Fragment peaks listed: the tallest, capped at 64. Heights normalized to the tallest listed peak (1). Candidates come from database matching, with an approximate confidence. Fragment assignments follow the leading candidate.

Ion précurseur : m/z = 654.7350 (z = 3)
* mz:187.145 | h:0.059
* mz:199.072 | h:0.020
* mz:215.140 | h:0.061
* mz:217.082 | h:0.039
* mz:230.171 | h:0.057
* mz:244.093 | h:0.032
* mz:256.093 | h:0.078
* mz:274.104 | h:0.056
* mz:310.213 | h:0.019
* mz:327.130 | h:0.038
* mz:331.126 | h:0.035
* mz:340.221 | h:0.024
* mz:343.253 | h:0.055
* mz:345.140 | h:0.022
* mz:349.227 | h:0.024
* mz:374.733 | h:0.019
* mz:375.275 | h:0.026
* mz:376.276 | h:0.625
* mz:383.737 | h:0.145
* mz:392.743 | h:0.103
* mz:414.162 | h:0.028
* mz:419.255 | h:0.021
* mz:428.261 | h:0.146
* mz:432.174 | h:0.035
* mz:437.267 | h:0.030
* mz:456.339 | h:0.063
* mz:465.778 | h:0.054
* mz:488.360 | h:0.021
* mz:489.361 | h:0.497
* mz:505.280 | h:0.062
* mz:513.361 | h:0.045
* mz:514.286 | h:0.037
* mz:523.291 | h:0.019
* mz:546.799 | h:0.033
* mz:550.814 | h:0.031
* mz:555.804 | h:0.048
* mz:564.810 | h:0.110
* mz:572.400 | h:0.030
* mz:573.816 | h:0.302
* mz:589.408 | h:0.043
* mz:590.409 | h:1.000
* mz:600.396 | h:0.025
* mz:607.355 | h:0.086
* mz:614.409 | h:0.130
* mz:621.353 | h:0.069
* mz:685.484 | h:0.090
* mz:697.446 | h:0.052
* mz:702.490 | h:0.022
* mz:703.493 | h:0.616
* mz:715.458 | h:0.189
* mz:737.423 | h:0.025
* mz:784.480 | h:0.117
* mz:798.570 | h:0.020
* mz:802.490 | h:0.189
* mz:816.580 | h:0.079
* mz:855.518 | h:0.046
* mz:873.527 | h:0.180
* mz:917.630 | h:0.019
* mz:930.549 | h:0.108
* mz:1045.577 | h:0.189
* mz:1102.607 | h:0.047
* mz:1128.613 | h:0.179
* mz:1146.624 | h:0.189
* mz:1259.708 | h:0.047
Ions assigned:
376.276 → y1 +K[TMT6plex]
489.361 → y2 +I
590.409 → y3 +T
703.493 → y4 +L
816.580 → y5 +L
917.630 → y6 +T
343.253 → b1 +[TMT6plex]-L
456.339 → b2 +L
513.361 → b3 +G
614.409 → b4 +T
715.458 → b5 +T
802.490 → b6 +S
873.527 → b7 +A
930.549 → b8 +G
1045.577 → b9 +D
1146.624 → b10 +T
1259.708 → b11 +L
572.400 → y3-H2O
685.484 → y4-H2O
798.570 → y5-H2O
697.446 → b5-H2O
784.480 → b6-H2O
855.518 → b7-H2O
1128.613 → b10-H2O
187.145 → internal-TL-CO
199.072 → internal-DT-H2O
215.140 → internal-TL
217.082 → internal-DT
244.093 → internal-AGD
256.093 → internal-GDT-H2O
274.104 → internal-GDT
331.126 → internal-SAGD
345.140 → internal-AGDT
230.171 → cleaved tag
Peptide candidates:
1. [TMT6plex]-LLGTTSAGDTLLTIK[TMT6plex]: 0.99
Modifications: a TMT 6/10/11-plex tag on the N-terminus and a TMT 6/10/11-plex tag on K15; Formula: C82[13C]8H158N18[15N]2O27; Monoisotopic mass: 1961.1814 Da; Mass error: +0.9 ppm; Cleavages seen: 14 of 14; Precursor neutral mass: 1961.183 Da

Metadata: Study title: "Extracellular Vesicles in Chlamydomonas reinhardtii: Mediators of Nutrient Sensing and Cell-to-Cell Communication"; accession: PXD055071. Sample from Chlamydomonas reinhardtii. The study examines extracellular vesicles released by the green microalga Chlamydomonas reinhardtii at different growth stages and under nitrogen depletion. EV proteomes were compared across logarithmic growth, nitrogen depletion and plateau (stationary) stage cultures, each in triplicate. The sample: material: extracellular vesicles from culture medium. Proteolysis was carried out with trypsin. Tandem mass spectra were obtained on Orbitrap Fusion by means of HCD fragmentation.